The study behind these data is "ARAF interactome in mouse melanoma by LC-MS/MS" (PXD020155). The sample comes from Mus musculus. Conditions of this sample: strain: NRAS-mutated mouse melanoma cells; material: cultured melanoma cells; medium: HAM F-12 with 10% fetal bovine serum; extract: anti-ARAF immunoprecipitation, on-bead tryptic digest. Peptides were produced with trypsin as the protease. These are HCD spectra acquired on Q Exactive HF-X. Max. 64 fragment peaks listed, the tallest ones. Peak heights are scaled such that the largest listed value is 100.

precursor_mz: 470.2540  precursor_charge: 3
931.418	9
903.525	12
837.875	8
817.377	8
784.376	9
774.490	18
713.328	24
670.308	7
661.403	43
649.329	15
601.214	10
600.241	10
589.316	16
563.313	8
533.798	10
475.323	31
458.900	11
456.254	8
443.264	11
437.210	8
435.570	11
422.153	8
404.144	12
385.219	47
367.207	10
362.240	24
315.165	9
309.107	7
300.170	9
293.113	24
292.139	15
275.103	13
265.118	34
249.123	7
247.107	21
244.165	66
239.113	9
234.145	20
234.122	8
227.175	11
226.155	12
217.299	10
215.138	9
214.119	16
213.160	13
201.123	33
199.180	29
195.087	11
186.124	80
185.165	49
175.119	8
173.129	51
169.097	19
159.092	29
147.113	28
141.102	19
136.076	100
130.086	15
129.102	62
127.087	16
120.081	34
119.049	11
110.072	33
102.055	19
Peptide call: NVEYEIWLKSK, probability 99%
Modifications: none
Molecular formula: C66H101N15O19
Matched intensity: 42%
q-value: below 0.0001
Protein match: OTU domain-containing protein 4 (Otud4, B2RRE7)
Protein positions: 256-266
Organism: Mus musculus
Annotation:
- 102.055: E immonium
- 129.102: y(1)-H2O
- 130.086: y(1)-NH3
- 136.076: Y immonium
- 147.113: y(1)
- 159.092: W immonium
- 186.124: a(2)
- 214.119: b(2)
- 234.145: y(2)
- 315.165: a(3)
- 362.240: y(3)
- 404.144: int(EYE-H2O)
- 422.153: int(EYE)
- 443.264: y(7)-H2O 2+
- 475.323: y(4)
- 533.798: y(8) 2+
- 589.316: y(9)-H2O 2+
- 661.403: y(5)
- 774.490: y(6)
- 903.525: y(7)